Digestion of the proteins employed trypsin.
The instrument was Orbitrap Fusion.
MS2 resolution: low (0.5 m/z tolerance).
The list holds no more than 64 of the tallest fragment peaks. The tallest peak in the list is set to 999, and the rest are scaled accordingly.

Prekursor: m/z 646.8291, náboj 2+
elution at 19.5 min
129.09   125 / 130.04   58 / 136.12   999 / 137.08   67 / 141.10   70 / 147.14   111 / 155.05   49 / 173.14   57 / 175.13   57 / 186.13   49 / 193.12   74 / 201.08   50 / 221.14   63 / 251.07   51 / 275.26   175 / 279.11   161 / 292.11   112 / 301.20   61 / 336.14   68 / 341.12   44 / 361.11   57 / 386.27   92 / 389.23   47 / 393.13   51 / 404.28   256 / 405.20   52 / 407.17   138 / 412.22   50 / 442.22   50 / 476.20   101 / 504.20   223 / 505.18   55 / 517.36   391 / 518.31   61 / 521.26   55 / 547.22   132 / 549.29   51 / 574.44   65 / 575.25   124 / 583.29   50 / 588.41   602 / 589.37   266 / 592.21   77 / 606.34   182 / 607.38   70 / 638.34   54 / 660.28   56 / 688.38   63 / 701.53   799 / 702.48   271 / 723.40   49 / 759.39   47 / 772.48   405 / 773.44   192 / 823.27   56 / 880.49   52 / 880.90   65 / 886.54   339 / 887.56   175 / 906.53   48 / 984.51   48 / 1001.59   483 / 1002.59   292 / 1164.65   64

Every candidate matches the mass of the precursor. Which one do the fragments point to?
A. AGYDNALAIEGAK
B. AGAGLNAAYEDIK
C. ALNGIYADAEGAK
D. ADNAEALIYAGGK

Option A: AGYDNALAIEGAK.

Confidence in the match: almost certain, 99%
Ions assigned:
b2: 129.09
imm. Y: 136.12
y1: 147.14
y2-NH3: 201.08
y3: 275.26
b3: 292.11
y4-H2O: 386.27
b4-H2O: 389.23
y4: 404.28
y4 isotope: 405.20
b4: 407.17
b5-NH3: 504.20
b5-NH3 isotope: 505.18
y5: 517.36
y5 isotope: 518.31
b5: 521.26
b6-NH3: 575.25
y6: 588.41
y6 isotope: 589.37
b6: 592.21
b7-NH3: 688.38
y7: 701.53
y7 isotope: 702.48
b8-NH3: 759.39
y8: 772.48
y8 isotope: 773.44
y9: 886.54
y9 isotope: 887.56
y10-NH3: 984.51
y10: 1001.59
y10 isotope: 1002.59
y11: 1164.65